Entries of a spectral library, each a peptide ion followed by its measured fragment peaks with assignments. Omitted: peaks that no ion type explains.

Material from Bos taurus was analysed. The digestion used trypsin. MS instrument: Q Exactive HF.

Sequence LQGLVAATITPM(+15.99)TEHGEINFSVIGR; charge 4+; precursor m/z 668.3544
225.1231:10 "b2-NH3"
232.1403:16 "y2"
242.1500:46 "b2"
270.1812:16 "int GLV"
299.1713:23 "b3"
341.2185:9 "int GLVA"
345.2248:27 "y3"
384.2611:12 "a4"
398.2411:10 "int QGLV"
412.2547:14 "b4"
444.2933:25 "y4"
475.1835:8 "int PM(+15.99)TE"
511.3227:12 "b5"
531.3262:45 "y5"
568.2743:13 "y15^3+"
582.3583:12 "b6"
612.2458:8 "int PM(+15.99)TEH"
614.8231:10 "y11^2+"
653.3958:11 "b7"
678.4013:17 "y6"
729.8660:11 "y13^2+"
736.4354:42 "b8-H2O"
754.4381:17 "b8"
792.4284:24 "y7"
803.3931:14 "y14^2+"
819.9146:62 "y15-CH4SO^2+"
842.9141:16 "y15-H2O^2+"
843.4064:22 "y15-NH3^2+"
851.9145:100 "y15^2+"
870.4351:26 "y16-CH4SO^2+"
893.4308:11 "y16-H2O^2+"
902.4407:73 "y16^2+"
905.5165:14 "y8"
1091.5839:41 "y10"
1228.6409:23 "y11"
1458.7191:10 "y13"
ID confidence: 99%

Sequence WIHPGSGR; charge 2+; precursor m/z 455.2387
70.0658:14 "immonium P"
86.0968:100 "immonium L/I"
110.0715:44 "immonium H"
159.0924:6 "immonium W"
175.1194:11 "y1"
237.1265:9 "y5^2+"
272.1768:22 "a2"
296.6506:19 "y6-H2O^2+"
305.6568:45 "y6^2+"
376.1950:7 "y4"
437.2291:25 "b3"
446.7250:16 "precursor-NH3^2+"
473.2463:72 "y5"
610.3027:21 "y6"
ID confidence: 95%

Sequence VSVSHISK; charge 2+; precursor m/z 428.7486
60.0451:7 "immonium S"
72.0813:100 "immonium V"
84.0812:29 "immonium K-NH3"
86.0969:30 "immonium L/I"
110.0718:18 "immonium H"
129.1023:20 "y1-H2O"
130.0864:8 "y1-NH3"
147.1130:14 "y1"
159.1126:20 "a2"
169.0976:3 "b2-H2O"
187.1084:14 "b2"
234.1458:4 "y2"
268.1663:3 "b3-H2O"
324.1656:4 "int VSH"
335.6978:3 "y6^2+"
338.1822:5 "int SHI"
347.2267:3 "y3"
379.2150:5 "y7^2+"
484.2891:2 "y4"
571.3200:10 "y5"
670.3857:8 "y6"
757.4207:9 "y7"
ID confidence: 99%

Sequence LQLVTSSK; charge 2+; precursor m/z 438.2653
72.0814:39 "immonium V"
74.0606:4 "immonium T"
84.0449:8 "immonium Q-NH3"
84.0812:24 "immonium K-NH3"
86.0969:100 "immonium L/I"
101.0713:7 "immonium Q"
129.1026:21 "y1-H2O"
130.0865:10 "y1-NH3"
147.1129:25 "y1"
225.1231:7 "b2-NH3"
234.1462:4 "y2"
242.1502:11 "b2"
321.1764:5 "y3"
372.7164:5 "y7-H2O^2+"
422.2253:10 "y4"
521.2928:5 "y5"
634.3793:9 "y6"
ID confidence: 99%

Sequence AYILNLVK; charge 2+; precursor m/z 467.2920
72.0811:7 "immonium V"
84.0811:4 "immonium K-NH3"
86.0967:52 "immonium L/I"
129.1023:5 "y1-H2O"
130.0863:4 "y1-NH3"
136.0755:70 "immonium Y"
147.1126:10 "y1"
199.1804:4 "int IL-CO"
200.1384:2 "int LN-CO"
207.1125:100 "a2"
213.1596:1 "int LV"
227.1751:4 "int IL"
228.1340:11 "int LN"
228.1721:1 "y2-H2O"
235.1071:34 "b2"
246.1811:8 "y2"
249.1593:9 "int YI-CO"
277.1556:2 "int YI"
327.2030:5 "int NLV"
341.2178:28 "int ILN"
348.1915:4 "b3"
350.2402:2 "y6^2+"
359.2648:4 "y3"
423.2582:2 "y7-NH3^2+"
440.2886:6 "int LNLV"
454.3019:8 "int ILNL"
456.2802:2 "y4-NH3"
473.3064:12 "y4"
586.3903:30 "y5"
699.4741:36 "y6"
862.5333:2 "y7"
ID confidence: 99%